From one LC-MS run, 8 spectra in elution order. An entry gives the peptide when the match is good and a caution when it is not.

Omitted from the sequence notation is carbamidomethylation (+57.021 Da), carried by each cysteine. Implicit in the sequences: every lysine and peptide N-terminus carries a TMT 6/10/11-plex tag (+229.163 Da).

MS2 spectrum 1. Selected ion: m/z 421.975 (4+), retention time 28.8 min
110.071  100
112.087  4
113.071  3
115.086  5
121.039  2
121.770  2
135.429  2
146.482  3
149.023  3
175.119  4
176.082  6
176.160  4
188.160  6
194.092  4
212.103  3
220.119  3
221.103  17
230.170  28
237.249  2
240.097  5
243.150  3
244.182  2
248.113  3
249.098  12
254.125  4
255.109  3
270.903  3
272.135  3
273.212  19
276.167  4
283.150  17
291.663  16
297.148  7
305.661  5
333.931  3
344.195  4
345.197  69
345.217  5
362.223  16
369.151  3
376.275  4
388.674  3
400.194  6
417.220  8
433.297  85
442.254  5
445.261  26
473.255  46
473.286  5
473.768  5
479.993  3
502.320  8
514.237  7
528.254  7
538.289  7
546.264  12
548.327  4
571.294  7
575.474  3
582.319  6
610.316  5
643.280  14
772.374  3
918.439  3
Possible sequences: {"DQHEQNRN[Deamidated]GK": 0.98}
Backbone bonds with an ion: 7 of 9
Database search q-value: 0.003
From protein: Probable helicase with zinc finger domain (HELZ, P42694)
Location: 1272-1281
Protein's organism: Homo sapiens
Precursor neutral mass: 1683.871 Da
Order taken from the database: Q5-R7
Peak identities:
110.07: H immonium
112.09: R-17 immonium
230.17: intact tag
272.14: internal RN[Deamidated]
297.15: b3-17^2
305.66: b3^2
345.20: b1
376.28: y1
433.30: y2
445.26: a2
473.26: b2
473.77: y6^2
514.24: internal QNRN[Deamidated]
528.25: internal EQNR
538.29: y7^2
548.33: y3
582.32: a3
610.32: b3

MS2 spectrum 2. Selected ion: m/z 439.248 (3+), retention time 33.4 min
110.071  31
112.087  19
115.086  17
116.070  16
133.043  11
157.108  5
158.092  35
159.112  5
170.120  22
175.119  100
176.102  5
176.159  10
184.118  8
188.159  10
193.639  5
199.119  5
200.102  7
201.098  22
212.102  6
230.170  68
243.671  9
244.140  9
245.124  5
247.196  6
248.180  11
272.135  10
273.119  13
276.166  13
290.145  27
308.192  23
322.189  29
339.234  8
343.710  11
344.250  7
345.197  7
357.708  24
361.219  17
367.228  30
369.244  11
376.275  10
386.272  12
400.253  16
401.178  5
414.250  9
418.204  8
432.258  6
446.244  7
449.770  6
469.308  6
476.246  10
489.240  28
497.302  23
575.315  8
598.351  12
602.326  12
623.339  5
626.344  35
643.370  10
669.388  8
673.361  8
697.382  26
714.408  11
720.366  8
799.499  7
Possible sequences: {"RQEAIAQN[Deamidated]R": 0.99}
Backbone bonds with an ion: 7 of 8
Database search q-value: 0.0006
From protein: Pre-mRNA-processing-splicing factor 8 (PRPF8, Q6P2Q9)
Location: 1393-1401
Protein's organism: Homo sapiens
Precursor neutral mass: 1314.722 Da
Order taken from the database: Q2-E3
Peak identities:
112.09: R-17 immonium
157.11: y1-18
158.09: y1-17
175.12: y1
193.64: b1^2
200.10: internal AQ
230.17: intact tag
245.12: y4^2
272.14: y2-18
273.12: y2-17
290.15: y2
322.19: b3^2
357.71: b4^2
386.27: b1
401.18: y3-17
414.25: b5^2
418.20: y3
449.77: b6^2
489.24: y4
497.30: b2-17
602.33: y5
626.34: b3-17
643.37: b3
673.36: y6
697.38: b4-17
714.41: b4

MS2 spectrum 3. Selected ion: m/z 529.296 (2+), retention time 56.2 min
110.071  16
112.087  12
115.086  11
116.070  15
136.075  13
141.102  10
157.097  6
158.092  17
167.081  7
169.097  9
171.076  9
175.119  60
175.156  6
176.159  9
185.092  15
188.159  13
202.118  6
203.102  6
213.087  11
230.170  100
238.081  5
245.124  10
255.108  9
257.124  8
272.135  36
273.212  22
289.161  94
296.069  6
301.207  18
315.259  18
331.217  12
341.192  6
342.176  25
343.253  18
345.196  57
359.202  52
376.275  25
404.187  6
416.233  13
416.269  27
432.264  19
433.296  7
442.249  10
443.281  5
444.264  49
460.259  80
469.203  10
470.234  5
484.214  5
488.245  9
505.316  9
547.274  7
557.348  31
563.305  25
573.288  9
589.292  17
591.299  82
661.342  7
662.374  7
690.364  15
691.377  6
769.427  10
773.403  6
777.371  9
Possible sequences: {"DVLPN[Deamidated]NR": 0.99}
Backbone bonds with an ion: 6 of 6
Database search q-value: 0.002
From protein: Tripeptidyl-peptidase 2 (TPP2, P29144)
Location: 811-817
Protein's organism: Homo sapiens
Precursor neutral mass: 1056.577 Da
Order taken from the database: none
Peak identities:
112.09: R-17 immonium
158.09: y1-17
175.12: y1
230.17: intact tag
272.14: y2-17
289.16: y2
345.20: b1
404.19: y3
416.27: a2
444.26: b2
484.21: y4-17
557.35: b3
769.43: b5

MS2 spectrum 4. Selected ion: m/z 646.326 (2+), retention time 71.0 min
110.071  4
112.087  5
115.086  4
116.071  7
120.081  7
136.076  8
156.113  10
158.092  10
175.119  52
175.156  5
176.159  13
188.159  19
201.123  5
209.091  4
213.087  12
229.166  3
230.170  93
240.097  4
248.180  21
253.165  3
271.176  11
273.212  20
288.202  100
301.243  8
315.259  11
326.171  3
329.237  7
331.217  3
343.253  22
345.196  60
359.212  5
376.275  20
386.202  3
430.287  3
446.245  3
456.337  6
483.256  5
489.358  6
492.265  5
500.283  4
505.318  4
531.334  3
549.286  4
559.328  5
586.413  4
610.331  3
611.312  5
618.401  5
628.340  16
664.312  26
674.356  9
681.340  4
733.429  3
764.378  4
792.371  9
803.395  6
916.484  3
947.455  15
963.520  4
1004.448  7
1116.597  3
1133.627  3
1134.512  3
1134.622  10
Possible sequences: {"N[Deamidated]FGDQPDIR": 0.99}
Backbone bonds with an ion: 7 of 8
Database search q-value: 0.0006
From protein: Splicing factor 3B subunit 3 (SF3B3, Q15393)
Location: 260-268
Protein's organism: Homo sapiens
Precursor neutral mass: 1290.637 Da
Order taken from the database: P6-D7
Peak identities:
112.09: R-17 immonium
120.08: F immonium
158.09: y1-17
175.12: y1
213.09: internal PD
230.17: intact tag
271.18: y2-17
288.20: y2
326.17: internal PDI
345.20: b1
386.20: y3-17
483.26: y4-17
492.27: b2
500.28: y4
549.29: b3
610.33: y5-18
611.31: y5-17
628.34: y5
664.31: b4
764.38: a5
792.37: b5
947.46: y8
1004.45: b7

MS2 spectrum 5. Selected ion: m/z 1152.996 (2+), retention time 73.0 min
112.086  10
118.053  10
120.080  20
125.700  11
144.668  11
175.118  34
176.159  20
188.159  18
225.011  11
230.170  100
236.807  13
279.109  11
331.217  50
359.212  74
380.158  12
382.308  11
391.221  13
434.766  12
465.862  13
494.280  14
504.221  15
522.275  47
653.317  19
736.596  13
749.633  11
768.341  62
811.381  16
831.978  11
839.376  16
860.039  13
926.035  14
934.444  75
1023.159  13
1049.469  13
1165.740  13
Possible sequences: {"EYMDACGEAN[Deamidated]NQNFQQR": 0.70, "anything else": 0.30}
Precursor neutral mass: 2303.977 Da
Peak identities:
112.09: R-17 immonium
120.08: F immonium
175.12: y1
230.17: intact tag
331.22: a1
359.21: b1
494.28: a2
504.22: internal NQNF
522.28: b2
653.32: b3
768.34: b4
811.38: a5
839.38: b5
934.44: y7
1049.47: y8

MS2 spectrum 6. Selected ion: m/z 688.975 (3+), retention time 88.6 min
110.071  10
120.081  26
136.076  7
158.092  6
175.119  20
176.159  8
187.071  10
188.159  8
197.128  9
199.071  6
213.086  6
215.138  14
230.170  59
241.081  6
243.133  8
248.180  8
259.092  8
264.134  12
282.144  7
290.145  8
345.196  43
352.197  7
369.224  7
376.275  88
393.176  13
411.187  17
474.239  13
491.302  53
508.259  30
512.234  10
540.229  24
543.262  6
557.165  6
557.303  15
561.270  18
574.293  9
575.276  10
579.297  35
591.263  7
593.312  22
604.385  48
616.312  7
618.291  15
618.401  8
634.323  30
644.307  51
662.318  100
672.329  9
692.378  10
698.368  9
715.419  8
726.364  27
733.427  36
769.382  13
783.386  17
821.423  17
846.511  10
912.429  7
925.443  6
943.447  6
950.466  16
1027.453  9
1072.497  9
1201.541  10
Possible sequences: {"YDAFGEDSSSAMGVEN[Deamidated]R": 0.80, "YDAFGEDSSSAMGVENR as its M+1 isotope": 0.15}
The extra dalton could be deamidation or an isotope peak.
From protein: Nucleolar protein 58 (NOP58, Q9Y2X3)
Location: 372-388
Protein's organism: Homo sapiens
Precursor neutral mass: 2063.903 Da
Peak identities (first sequence):
120.08: F immonium
136.08: Y immonium
158.09: y1-17
175.12: y1
230.17: intact tag
290.15: y2
508.26: b2
575.28: y5
579.30: b3
698.37: a4
726.36: b4
783.39: b5
912.43: b6
1027.45: b7

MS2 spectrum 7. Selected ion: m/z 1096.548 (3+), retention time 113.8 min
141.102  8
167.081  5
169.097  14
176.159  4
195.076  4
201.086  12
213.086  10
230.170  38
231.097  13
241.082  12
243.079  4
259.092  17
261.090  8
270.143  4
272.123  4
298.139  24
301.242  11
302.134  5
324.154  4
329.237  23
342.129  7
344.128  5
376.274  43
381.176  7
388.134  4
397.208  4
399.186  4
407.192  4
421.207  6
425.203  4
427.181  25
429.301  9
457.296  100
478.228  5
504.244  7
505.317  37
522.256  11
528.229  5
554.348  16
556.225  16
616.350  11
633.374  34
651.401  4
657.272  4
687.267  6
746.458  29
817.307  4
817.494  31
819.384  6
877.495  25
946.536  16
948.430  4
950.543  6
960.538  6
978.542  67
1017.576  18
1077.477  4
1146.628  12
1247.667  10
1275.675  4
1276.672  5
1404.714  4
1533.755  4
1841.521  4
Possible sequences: {"VQPPPETPAEEEM[Oxidation]ETETEAEALQEK as its M+1 isotope": 0.90}
Backbone bonds with an ion: 18 of 24
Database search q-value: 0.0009
From protein: Proline-, glutamic acid- and leucine-rich protein 1 (PELP1, Q8IZL8)
Location: 1076-1100
Protein's organism: Homo sapiens
Precursor neutral mass: 3286.622 Da (M+1 peak)
Order taken from the database: P5-E6, P8-A9, M13-E16, T17-E18
Peak identities:
141.10: internal PA-28
169.10: internal PA
201.09: internal AE
213.09: internal ET-18
230.17: intact tag
231.10: internal ET
241.08: internal EE-18
259.09: internal EE
270.14: internal TPA
272.12: internal AEA
298.14: internal PAE
301.24: a1
302.13: internal TEA
324.15: internal PPE
329.24: b1
376.27: y1
388.13: internal EEE
399.19: internal ETPA
421.21: internal PPPE
425.20: internal PPET
427.18: internal PAEE
429.30: a2
457.30: b2
505.32: y2
522.26: internal PPPET
554.35: b3
556.23: internal PAEEE
616.35: y3-17
633.37: y3
651.40: b4
746.46: y4
817.49: y5
877.50: b6
946.54: y6
950.54: a7
960.54: b7-18
978.54: b7
1017.58: y7
1146.63: b9
1247.67: y9
1275.68: b10
1276.67: b10 iso1
1404.71: b11
1533.76: b12

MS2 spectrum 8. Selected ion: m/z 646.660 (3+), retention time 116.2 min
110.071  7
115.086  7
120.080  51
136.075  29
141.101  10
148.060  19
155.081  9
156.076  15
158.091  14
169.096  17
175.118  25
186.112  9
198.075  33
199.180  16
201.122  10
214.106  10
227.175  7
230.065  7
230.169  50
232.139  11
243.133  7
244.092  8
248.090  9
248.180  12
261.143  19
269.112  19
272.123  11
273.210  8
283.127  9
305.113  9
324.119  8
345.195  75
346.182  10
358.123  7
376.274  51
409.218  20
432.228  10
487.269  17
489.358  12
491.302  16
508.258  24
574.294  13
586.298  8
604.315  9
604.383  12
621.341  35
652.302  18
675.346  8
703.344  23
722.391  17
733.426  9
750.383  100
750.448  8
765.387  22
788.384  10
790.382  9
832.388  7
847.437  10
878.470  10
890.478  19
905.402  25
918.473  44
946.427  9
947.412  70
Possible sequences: {"Q[Deamidated]QSEEDLLLQDFSR": 0.50, "QQ[Deamidated]SEEDLLLQDFSR": 0.50}
The fragments leave the site open.
From protein: Translocon-associated protein subunit gamma (SSR3, Q9UNL2)
Location: 9-22
Protein's organism: Homo sapiens
Precursor neutral mass: 1936.958 Da
Peak identities (first sequence):
120.08: F immonium
158.09: y1-17
175.12: y1
230.17: intact tag
409.22: y3
487.27: b2
652.30: y5
675.35: a4
703.34: b4
765.39: y6
790.38: y13^2
832.39: b5
878.47: y7
947.41: b6

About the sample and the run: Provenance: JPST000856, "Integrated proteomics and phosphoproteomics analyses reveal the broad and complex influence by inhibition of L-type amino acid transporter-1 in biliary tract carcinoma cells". Sample from Homo sapiens. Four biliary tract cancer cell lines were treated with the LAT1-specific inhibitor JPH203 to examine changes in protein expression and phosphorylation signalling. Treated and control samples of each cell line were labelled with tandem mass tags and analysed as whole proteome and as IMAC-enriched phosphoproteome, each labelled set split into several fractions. Recorded for this sample: strain: KKU-213; material: biliary tract cancer cells; extract: whole proteome. Digest: trypsin. MS/MS acquired on Q Exactive.